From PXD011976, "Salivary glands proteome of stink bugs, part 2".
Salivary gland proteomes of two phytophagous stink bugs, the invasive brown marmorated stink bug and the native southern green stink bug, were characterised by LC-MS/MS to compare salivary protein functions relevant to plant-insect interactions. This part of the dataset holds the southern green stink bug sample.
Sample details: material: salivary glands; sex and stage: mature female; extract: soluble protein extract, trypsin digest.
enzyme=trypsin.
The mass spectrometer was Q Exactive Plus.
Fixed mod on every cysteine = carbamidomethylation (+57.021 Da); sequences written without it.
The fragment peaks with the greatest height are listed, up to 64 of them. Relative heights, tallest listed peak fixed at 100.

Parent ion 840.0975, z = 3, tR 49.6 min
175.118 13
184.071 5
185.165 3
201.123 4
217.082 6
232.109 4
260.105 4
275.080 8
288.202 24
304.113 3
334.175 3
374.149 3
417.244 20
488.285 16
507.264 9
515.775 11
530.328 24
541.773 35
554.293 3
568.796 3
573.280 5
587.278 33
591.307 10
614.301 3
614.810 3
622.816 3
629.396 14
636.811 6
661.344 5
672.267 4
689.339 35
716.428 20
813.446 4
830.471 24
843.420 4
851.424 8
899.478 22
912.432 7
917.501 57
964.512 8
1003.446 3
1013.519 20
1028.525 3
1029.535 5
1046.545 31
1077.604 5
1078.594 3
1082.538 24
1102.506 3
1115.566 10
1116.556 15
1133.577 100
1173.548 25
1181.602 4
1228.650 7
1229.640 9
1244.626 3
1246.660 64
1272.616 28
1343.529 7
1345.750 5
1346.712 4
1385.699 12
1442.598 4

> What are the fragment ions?
175.118 is y1; 201.123 is int IS; 217.082 is int SE; 232.109 is int CV-CO; 260.105 is int CV; 275.080 is int NC; 288.202 is y2; 304.113 is int SES; 334.175 is b3; 374.149 is int NCV; 417.244 is y3; 507.264 is b9++; 530.328 is y4; 587.278 is b10++; 629.396 is y5; 636.811 is b11++; 661.344 is a6; 689.339 is b6; 716.428 is y6; 813.446 is y7-NH3; 830.471 is y7; 899.478 is b8; 917.501 is y8; 1013.519 is b9; 1028.525 is y9-H2O; 1046.545 is y9; 1115.566 is y10-H2O; 1116.556 is y10-NH3; 1133.577 is y10; 1173.548 is b10; 1228.650 is y11-H2O; 1229.640 is y11-NH3; 1244.626 is a11; 1246.660 is y11; 1272.616 is b11; 1385.699 is b12

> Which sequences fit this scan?
AVYAHFPINCVISESNSVIEIR
Reliability: very strong, 99%

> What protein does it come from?
Large ribosomal subunit protein uL6 (NEZAVI_LOCUS15330, A0A9P0MZ24), residues 298 to 319.

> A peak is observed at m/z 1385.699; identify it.
The peak at m/z 1385.699 belongs to b12, i.e. the first 12 residues (AVYAHFPINCVI), charge 1+.